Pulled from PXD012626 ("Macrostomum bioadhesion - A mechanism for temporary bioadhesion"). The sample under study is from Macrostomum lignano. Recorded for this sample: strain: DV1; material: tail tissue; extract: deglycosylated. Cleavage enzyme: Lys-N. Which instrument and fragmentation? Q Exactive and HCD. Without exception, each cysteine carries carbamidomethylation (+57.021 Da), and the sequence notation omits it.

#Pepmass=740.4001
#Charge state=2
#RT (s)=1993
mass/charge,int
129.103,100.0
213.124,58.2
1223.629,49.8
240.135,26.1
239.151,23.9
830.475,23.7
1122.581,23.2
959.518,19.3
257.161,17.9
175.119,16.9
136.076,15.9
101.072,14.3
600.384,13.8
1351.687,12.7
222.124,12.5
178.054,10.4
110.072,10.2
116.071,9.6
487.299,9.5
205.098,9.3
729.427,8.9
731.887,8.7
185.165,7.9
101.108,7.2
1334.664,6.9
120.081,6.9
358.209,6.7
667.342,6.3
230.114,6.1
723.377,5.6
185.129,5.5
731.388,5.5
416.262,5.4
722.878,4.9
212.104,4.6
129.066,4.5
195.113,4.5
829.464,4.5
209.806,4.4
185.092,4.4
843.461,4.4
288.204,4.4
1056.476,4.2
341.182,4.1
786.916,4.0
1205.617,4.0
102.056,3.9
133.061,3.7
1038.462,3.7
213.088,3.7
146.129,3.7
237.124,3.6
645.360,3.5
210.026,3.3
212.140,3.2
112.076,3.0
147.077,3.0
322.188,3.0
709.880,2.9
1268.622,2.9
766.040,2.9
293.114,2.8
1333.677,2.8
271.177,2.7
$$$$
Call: KQTYETELAQLR, probable, 90%
Molecular formula: C64H106N18O22
Mass error: +8.6 ppm
Share of listed intensity explained: 53%
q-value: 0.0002
Annotated peaks:
175.119: y(1)
288.204: y(2)
416.262: y(3)
487.299: y(4)
600.384: y(5)
729.427: y(6)
830.475: y(7)
959.518: y(8)
1122.581: y(9)
1223.629: y(10)
1351.687: y(11)
257.161: b(2)
358.209: b(3)
271.177: y(2)-17
1205.617: y(10)-18
1333.677: y(11)-18
1334.664: y(11)-17
667.342: y(11)-18^2+
239.151: b(2)-18
240.135: b(2)-17
341.182: b(3)-17
101.108: a(1)
731.388: prec-18^2+
731.887: prec-17^2+
185.129: internal LA
212.104: internal QT-18
230.114: internal QT
293.114: internal YE
101.072: Q immonium
102.056: E immonium
136.076: Y immonium